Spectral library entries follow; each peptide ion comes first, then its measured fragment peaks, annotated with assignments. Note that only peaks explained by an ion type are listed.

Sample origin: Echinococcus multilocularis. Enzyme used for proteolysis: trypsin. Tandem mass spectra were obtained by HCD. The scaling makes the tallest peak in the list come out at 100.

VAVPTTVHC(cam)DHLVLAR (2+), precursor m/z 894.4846
143.1180	16	a2
171.1128	66	b2
175.1190	22	y1
181.0979	7	PT-H2O internal
197.1280	4	VP internal
199.1077	9	PT internal
246.1557	8	y2
268.1663	3	AVP internal
270.1809	8	b3
282.1448	27	PTT-H2O internal
300.1546	10	PTT internal
338.1813	3	TVH internal
359.2403	15	y3
399.2252	9	VPTT internal
413.1230	3	HC(cam)D internal
458.3080	10	y4
536.2844	7	PTTVH internal
551.3185	5	b6-H2O
560.7868	30	y9^2
569.3306	5	b6
571.3973	8	y5
610.3221	7	y10^2
651.8420	5	y11-H2O^2
660.8444	13	y11^2
702.3565	4	y12-H2O^2
708.4523	46	y6
711.3687	10	y12^2
750.8906	12	y13-H2O^2
759.8951	100	y13^2
809.4286	14	y14^2
823.4776	14	y7
983.5095	44	y8
1103.5367	3	y9-NH3
1120.5663	73	y9
1219.6329	14	y10
1320.6888	10	y11
1421.7242	11	y12
1501.7465	4	y13-NH3
1518.7831	45	y13
Conf.: 0.99

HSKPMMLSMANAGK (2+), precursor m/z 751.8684
104.0534	4	M immonium
110.0717	100	H immonium
129.1024	42	y1-H2O
130.0864	6	y1-NH3
147.1127	9	y1
186.0875	4	AN internal
186.1237	6	y2-H2O
197.1031	13	a2
198.1239	4	SK-H2O internal
201.1061	3	PM-CO internal
204.1345	23	y2
207.0881	6	b2-H2O
216.1347	19	SK internal
225.0982	95	b2
229.1004	8	PM internal
275.1709	17	y3
335.1824	25	b3-H2O
353.1924	12	b3
360.1402	9	PMM internal
372.1872	6	y4-NH3
389.2156	13	y4
443.2270	3	y5-NH3
460.2514	10	y5
473.2238	6	PMML internal
575.7709	5	y11^2
591.2924	8	y6
639.8192	5	y12^2
650.3053	3	b12^2
678.3237	16	y7
742.8577	13	p-H2O^2
791.4082	8	y8
825.4031	3	b7
922.4454	8	y9
1053.5000	5	y10
1114.5162	3	b10
1132.5275	3	y11-H2O
1133.5092	7	y11-NH3
1150.5404	54	y11
1228.5525	4	b11
1278.6406	12	y12
1365.6594	6	y13
Conf.: 0.99

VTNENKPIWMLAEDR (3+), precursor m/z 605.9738
159.0916	46	W immonium
173.1285	54	a2
175.1189	69	y1
183.1122	9	b2-H2O
201.1229	34	b2
290.1458	33	y2
419.1895	12	y3
490.2252	49	y4
603.3102	63	y5
734.3524	49	y6
896.4785	12	b8
920.4327	30	y7
1130.5652	100	y9
Conf.: 0.99

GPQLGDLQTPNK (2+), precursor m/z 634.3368
101.0715	100	Q immonium
127.0868	38	a2
129.1024	19	y1-H2O
130.0869	5	y1-NH3
147.1128	8	y1
155.0815	24	b2
198.1225	4	PQ-CO internal
212.1028	13	PN internal
214.1556	4	QL-CO internal
226.1186	17	PQ internal
242.1497	4	QL internal
255.1456	4	a3
261.1557	9	y2
265.1304	8	b3-H2O
283.1401	34	b3
286.1404	4	LGD internal
340.2000	7	y3-H2O
341.1819	11	y3-NH3
343.1970	3	LQT internal
358.2081	72	y3
368.2266	12	a4
396.2248	6	b4
459.2564	23	y4
570.2858	6	y5-NH3
587.3187	5	y5
700.3975	16	y6
815.4261	9	y7
854.4307	5	y8-H2O
872.4485	48	y8
985.5291	32	y9
1096.5620	13	y10-NH3
Conf.: 0.99

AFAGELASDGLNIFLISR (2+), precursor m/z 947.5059
175.1186	17	y1
185.1284	8	LA internal
187.0707	15	GE internal
191.1174	44	a2
215.1387	33	EL-CO internal
219.1123	49	b2
243.1335	7	EL internal
245.1273	15	y2-NH3
258.1081	43	AGE internal
262.1506	41	y2
276.1341	9	FAG internal
290.1493	16	b3
300.1552	21	GEL internal
347.1714	7	b4
371.1911	16	AGEL internal
375.2356	27	y3
405.1750	10	FAGE internal
448.2180	12	a5
476.2116	16	b5
488.3185	20	y4
561.3016	9	a6
589.2990	12	b6
635.3875	33	y5
748.4703	14	y6
862.5145	30	y7
975.5933	9	y8
1032.6178	74	y9
1147.6459	41	y10
1234.6754	100	y11
1305.7142	98	y12
1418.7985	36	y13
Conf.: 0.99